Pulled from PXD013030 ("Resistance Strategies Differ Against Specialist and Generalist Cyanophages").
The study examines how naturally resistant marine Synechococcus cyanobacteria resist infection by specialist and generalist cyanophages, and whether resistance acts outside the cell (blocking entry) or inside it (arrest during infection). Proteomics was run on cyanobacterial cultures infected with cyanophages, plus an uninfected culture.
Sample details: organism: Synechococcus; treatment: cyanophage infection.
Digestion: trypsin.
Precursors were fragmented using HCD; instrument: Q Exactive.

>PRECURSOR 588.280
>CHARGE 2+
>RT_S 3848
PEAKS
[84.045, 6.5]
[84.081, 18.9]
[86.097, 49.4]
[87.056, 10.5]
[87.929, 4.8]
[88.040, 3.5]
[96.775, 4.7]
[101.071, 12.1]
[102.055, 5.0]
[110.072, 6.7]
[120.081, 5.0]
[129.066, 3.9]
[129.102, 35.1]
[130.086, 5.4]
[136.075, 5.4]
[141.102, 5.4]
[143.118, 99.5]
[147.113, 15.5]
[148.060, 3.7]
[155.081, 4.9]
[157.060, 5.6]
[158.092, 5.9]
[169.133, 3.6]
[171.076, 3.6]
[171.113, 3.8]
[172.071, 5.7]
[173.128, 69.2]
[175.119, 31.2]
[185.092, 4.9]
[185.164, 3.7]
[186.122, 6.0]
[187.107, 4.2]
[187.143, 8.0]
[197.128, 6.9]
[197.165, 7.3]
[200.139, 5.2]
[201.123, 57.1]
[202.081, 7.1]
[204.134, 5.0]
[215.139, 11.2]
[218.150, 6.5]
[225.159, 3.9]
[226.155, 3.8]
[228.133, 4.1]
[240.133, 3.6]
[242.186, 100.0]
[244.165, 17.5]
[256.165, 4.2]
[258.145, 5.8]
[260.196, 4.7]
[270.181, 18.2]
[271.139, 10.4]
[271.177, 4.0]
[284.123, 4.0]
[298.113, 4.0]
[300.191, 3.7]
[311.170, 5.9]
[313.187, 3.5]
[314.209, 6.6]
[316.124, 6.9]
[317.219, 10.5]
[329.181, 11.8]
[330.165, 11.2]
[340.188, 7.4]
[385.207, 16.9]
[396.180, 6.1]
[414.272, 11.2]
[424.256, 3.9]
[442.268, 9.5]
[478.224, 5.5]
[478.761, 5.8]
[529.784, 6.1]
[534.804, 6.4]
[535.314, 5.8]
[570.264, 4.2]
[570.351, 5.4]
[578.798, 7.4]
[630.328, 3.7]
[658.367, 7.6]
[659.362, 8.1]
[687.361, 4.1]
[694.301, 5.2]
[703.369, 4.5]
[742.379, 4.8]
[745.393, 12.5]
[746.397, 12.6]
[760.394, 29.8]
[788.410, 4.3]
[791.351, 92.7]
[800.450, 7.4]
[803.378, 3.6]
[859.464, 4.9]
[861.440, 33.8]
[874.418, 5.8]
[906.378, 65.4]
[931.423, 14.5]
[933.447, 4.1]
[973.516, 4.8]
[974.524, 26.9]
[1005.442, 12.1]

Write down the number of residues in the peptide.
Peptide length = 10 residues.

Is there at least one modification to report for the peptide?
Yes, record carbamidomethylation on the N-terminus.

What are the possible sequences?
#1 [Carbamidomethyl]-LVDPSESSER, 85%

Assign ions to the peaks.
242.186 [a2] | 143.118 [a1] | 791.351 [y7] | 906.378 [y8] | 86.097 [immonium L/I] | 175.119 [y1] | 270.181 [b2] | 385.207 [b3] | 1005.442 [y9] | 84.045 [immonium E-H2O] | 396.180 [y7^2+] | 158.092 [y1-NH3] | 478.224 [y4] | 694.301 [y6] | 102.055 [immonium E] | 171.113 [b1] | 88.040 [immonium D]

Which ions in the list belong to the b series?
b1, b2 and b3.

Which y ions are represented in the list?
y1, y4, y6, y7, y8 and y9.

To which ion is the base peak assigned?
Assignment for m/z 242.186: a2, i.e. the first 2 residues (LV), charge 1+, minus CO.

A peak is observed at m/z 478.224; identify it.
m/z 478.224 is labelled y4, which refers to the last 4 residues (SSER), charge 1+.